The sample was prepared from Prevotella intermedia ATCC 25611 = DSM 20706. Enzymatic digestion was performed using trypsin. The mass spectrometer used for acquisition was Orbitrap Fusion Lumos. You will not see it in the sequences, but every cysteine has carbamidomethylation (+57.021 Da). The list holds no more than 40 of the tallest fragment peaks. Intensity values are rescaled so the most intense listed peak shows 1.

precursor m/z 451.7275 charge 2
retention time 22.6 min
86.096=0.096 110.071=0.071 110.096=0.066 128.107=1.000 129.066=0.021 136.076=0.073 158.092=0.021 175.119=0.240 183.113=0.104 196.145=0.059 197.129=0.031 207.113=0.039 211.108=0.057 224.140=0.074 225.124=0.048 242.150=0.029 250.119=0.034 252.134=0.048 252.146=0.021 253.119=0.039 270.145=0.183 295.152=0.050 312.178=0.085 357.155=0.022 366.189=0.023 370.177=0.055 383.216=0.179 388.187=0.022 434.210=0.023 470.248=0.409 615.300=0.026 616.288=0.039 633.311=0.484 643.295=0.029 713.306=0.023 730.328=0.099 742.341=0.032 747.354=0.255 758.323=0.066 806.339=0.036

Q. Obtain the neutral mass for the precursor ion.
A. 901.440 Da; that is (m/z − 1.00728) times 2.

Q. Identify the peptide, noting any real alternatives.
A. [Acetyl]-LNYSAHR
Confidence: highly likely, 85%

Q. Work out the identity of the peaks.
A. 86.10 imm(L/I), 110.07 imm(H), 128.11 a1+, 136.08 imm(Y), 158.09 y1-NH3+, 175.12 y1+, 242.15 a2+, 252.13 b2-H2O+, 253.12 b2-NH3+, 270.15 b2+, 295.15 y2-NH3+, 312.18 y2+, 366.19 y3-NH3+, 383.22 y3+, 470.25 y4+, 615.30 y5-H2O+, 616.29 y5-NH3+, 633.31 y5+, 730.33 y6-NH3+, 747.35 y6+

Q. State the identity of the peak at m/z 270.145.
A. Identity of m/z 270.145: b2+ - the first 2 residues (LN), charge 1+.